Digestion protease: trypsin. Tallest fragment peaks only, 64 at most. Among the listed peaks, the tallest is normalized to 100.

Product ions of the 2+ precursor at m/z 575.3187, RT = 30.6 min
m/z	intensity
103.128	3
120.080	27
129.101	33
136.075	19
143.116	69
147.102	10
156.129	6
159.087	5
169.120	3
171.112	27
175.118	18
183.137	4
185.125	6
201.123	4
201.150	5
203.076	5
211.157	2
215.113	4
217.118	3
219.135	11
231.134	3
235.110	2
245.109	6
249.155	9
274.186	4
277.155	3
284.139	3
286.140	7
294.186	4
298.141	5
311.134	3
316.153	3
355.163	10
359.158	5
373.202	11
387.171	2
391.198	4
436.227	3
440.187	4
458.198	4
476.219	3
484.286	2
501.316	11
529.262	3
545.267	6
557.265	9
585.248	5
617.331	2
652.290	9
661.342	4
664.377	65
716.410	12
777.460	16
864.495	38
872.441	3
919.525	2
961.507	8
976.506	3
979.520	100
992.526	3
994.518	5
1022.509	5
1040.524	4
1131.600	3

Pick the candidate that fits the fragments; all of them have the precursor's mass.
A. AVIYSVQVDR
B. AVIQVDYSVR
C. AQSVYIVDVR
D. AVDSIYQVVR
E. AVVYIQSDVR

Candidate D: AVDSIYQVVR.

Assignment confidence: confident, 99%
Annotation:
136.075  Y immonium
143.116  a2
171.112  b2
175.118  y1
201.123  internal SI
274.186  y2
277.155  internal IY
286.140  b3
355.163  b4-H2O
391.198  internal YQV
484.286  y4-NH3
501.316  y4
664.377  y5
777.460  y6
864.495  y7
961.507  y8-H2O
979.520  y8